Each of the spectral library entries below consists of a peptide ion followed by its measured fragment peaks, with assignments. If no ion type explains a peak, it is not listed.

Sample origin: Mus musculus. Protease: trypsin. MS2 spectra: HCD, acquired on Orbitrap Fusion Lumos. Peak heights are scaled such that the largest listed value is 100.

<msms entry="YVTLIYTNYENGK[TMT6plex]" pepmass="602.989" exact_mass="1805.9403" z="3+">
<mass>136.076 187.144 198.088 199.180 201.124 215.139 216.098 227.176 230.170 235.144 237.123 247.108 249.160 250.119 263.139 265.118 277.155 278.113 293.113 310.212 328.223 346.176 360.192 361.151 364.187 376.276 378.203 379.161 407.156 427.290 433.297 449.276 459.260 477.271 491.286 529.331 530.314 542.225 547.340 572.345 590.356 658.372 659.358 676.382 822.423 839.445 936.456 953.485 954.490 1037.510 1038.509 1054.534</mass>
<I>100 15 1 2 2 16 7 2 17 36 3 3 5 5 14 7 5 2 3 1 6 18 3 4 11 16 2 4 2 1 34 2 8 5 1 2 11 2 53 2 2 7 6 20 1 8 2 3 3 2 2 3</I>
<label>"immonium Y" "internal TL-CO" "internal TN-H2O" "internal LI-CO" "internal VT" "internal TL" "internal TN" "internal LI" "intact tag" "a2" "internal YT-CO" "internal YT-H2O" "internal IY-CO" "internal NY-CO" "b2" "internal YT" "internal IY" "internal NY" "internal YE" "internal TLI-H2O" "internal TLI" "b3-H2O" "internal IYT-H2O" "internal YTN-H2O" "b3" "y1" "internal IYT" "internal YTN" "internal NYE" "internal VTLI" "y2" "a4" "b4-H2O" "b4" "internal TLIY" "y3-H2O" "y3-NH3" "internal YTNY" "y3" "b5-H2O" "b5" "y4-H2O" "y4-NH3" "y4" "y5-NH3" "y5" "y6-NH3" "y6" "y6 iso1" "y7-NH3" "y7-NH3 iso1" "y7"</label>
</msms>
Match confidence: confident, 99%

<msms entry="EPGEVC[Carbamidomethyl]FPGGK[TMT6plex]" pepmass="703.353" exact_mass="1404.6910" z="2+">
<mass>120.081 133.043 155.082 159.076 187.071 199.108 209.092 229.118 230.170 260.107 280.112 284.124 286.140 308.107 376.276 383.193 395.156 413.167 433.298 490.319 494.225 569.362 587.372 734.441 877.444 894.471 993.539 1179.603</mass>
<I>1 1 1 3 26 2 10 1 8 2 4 6 5 1 4 3 17 1 6 11 6 1 100 22 3 21 8 2</I>
<label>"immonium F" "immonium C(cam)" "internal PG" "internal GE-CO" "internal GE" "a2" "b2-H2O" "internal EV" "intact tag" "internal VC[Carbamidomethyl]" "internal C[Carbamidomethyl]F-CO" "b3" "internal GEV" "internal C[Carbamidomethyl]F" "y1" "internal PGEV" "b4-H2O" "b4" "y2" "y3" "b5-H2O" "y4-H2O" "y4" "y5" "y6-NH3" "y6" "y7" "y9"</label>
</msms>
Match confidence: confident, 99%

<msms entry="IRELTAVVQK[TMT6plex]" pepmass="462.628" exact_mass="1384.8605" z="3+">
<mass>197.129 215.139 228.134 230.170 244.158 252.671 253.166 270.193 359.250 371.241 376.276 382.209 399.236 484.325 486.324 487.308 495.293 504.335 512.320 585.372 595.357 603.403 613.367 656.409 666.394 667.380 684.404 702.472 755.478 783.473 854.546 882.540</mass>
<I>1 1 2 19 8 2 9 4 1 3 72 7 5 4 8 38 3 90 5 6 18 36 18 66 6 2 100 2 77 48 11 3</I>
<label>"internal LT-H2O" "internal LT" "internal VQ" "intact tag" "y2-NH3++" "y2++" "b2-NH3" "b2" "y1-NH3" "a3" "y1" "b3-NH3" "b3" "a4" "y2-H2O" "y2-NH3" "b4-NH3" "y2" "b4" "a5" "b5-H2O" "y3" "b5" "a6" "b6-H2O" "b6-NH3" "b6" "y4" "a7" "b7" "a8" "b8"</label>
</msms>
Match confidence: confident, 99%

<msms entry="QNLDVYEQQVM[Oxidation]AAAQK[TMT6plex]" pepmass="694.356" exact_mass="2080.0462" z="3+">
<mass>136.076 191.085 200.139 219.080 225.098 226.082 228.134 229.118 230.170 240.098 243.109 247.111 257.124 258.108 265.119 290.117 293.113 318.148 338.182 339.166 343.161 356.193 368.157 376.276 386.167 421.172 442.229 453.209 454.193 471.220 486.324 487.308 504.334 542.293 549.230 552.278 553.262 570.288 575.371 629.382 646.409 715.341 716.329 717.446 733.352 800.482 844.383 862.394 864.481 899.551 963.548 972.442 990.454 1100.501 1118.510</mass>
<I>20 9 5 16 10 12 10 7 29 24 14 7 10 8 6 7 13 5 8 20 7 10 8 73 5 10 5 22 38 15 4 16 65 4 7 16 15 23 100 4 64 9 9 60 13 56 10 10 18 16 5 6 6 5 5</I>
<label>"immonium Y" "internal M[Oxidation]A-CO" "internal NL-CO" "internal M[Oxidation]A" "b2-H2O" "b2-NH3" "internal NL" "internal LD" "intact tag" "internal EQ-H2O" "b2" "internal VM[Oxidation]" "internal QQ" "internal EQ" "internal YE-CO" "internal M[Oxidation]AA" "internal YE" "internal VM[Oxidation]A" "b3-H2O" "b3-NH3" "internal NLD" "b3" "internal EQQ-H2O" "y1" "internal EQQ" "internal YEQ" "internal NLDV" "b4-H2O" "b4-NH3" "b4" "y2-H2O" "y2-NH3" "y2" "a5" "internal YEQQ" "b5-H2O" "b5-NH3" "b5" "y3" "y4-NH3" "y4" "b6-H2O" "b6-NH3" "y5" "b6" "y6-CH4SO" "b7-H2O" "b7" "y6" "y7-CH4SO" "y7" "b8-H2O" "b8" "b9-H2O" "b9"</label>
</msms>
Match confidence: confident, 99%

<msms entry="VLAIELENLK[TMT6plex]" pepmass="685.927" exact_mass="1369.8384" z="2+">
<mass>157.134 185.128 185.165 213.160 215.139 225.123 226.082 230.170 243.134 244.093 284.197 298.213 314.171 354.166 356.218 357.177 359.250 369.286 372.177 376.276 397.281 427.255 485.262 486.220 489.360 498.329 508.313 526.324 585.392 586.376 603.403 714.435 715.419 732.445 827.518 828.503 845.529 956.561 957.545 974.572 1070.627 1087.655 1140.685 1141.666 1158.693</mass>
<I>27 24 54 100 13 5 2 33 28 4 70 6 22 3 7 4 2 8 4 91 4 15 2 1 48 3 1 6 1 9 76 15 10 87 2 6 74 20 10 76 2 19 2 2 19</I>
<label>"internal LA-CO" "internal LA" "a2" "b2" "internal IE-CO" "internal IE-H2O" "internal EN-H2O" "intact tag" "internal IE" "internal EN" "b3" "internal LAI" "internal AIE" "internal ELE-H2O" "internal IEL" "internal LEN" "y1-NH3" "a4" "internal ELE" "y1" "b4" "internal LAIE" "internal IELE" "internal ELEN" "y2" "a5" "b5-H2O" "b5" "y3-H2O" "y3-NH3" "y3" "y4-H2O" "y4-NH3" "y4" "y5-H2O" "y5-NH3" "y5" "y6-H2O" "y6-NH3" "y6" "y7-NH3" "y7" "y8-H2O" "y8-NH3" "y8"</label>
</msms>
Match confidence: confident, 99%